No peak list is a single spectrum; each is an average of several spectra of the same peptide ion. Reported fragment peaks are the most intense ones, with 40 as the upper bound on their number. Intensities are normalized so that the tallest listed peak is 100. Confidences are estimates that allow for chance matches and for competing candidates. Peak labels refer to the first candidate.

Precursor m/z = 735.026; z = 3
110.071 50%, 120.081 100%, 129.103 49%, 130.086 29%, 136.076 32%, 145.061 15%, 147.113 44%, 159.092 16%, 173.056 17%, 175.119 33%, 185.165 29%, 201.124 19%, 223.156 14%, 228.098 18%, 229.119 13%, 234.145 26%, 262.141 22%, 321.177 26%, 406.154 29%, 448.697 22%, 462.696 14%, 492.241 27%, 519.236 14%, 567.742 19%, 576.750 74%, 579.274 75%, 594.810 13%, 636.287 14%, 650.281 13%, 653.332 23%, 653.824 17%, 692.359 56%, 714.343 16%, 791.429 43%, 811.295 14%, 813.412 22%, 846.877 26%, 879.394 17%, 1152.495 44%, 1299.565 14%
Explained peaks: {"y1 +K": 147.113, "y2 +S": 234.145, "y3 +S": 321.177, "y5 +GN": 492.241, "y6 +S": 579.274, "y7 +L": 692.359, "y8 +V": 791.429, "b8": 811.295, "b8++": 406.154, "b9++ +L": 462.696, "b10++ +I": 519.236, "b11 +D": 1152.495, "b11++": 576.750, "b12 +F": 1299.565, "b12++": 650.281, "y1-H2O": 129.103, "y1-NH3": 130.086, "b11-H2O++": 567.742, "int SG": 145.061, "int LS": 201.124, "int ID": 229.119, "imm. H": 110.071, "imm. F": 120.081}
Interpretation: DGTSFSHGLIDFIVLSGNSSK plus a sodium ion in place of a proton (+21.982 Da), site not determined, 99%
Organism: Escherichia coli

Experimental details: Taxon: Escherichia coli. The technique used to fragment the peptides was HCD.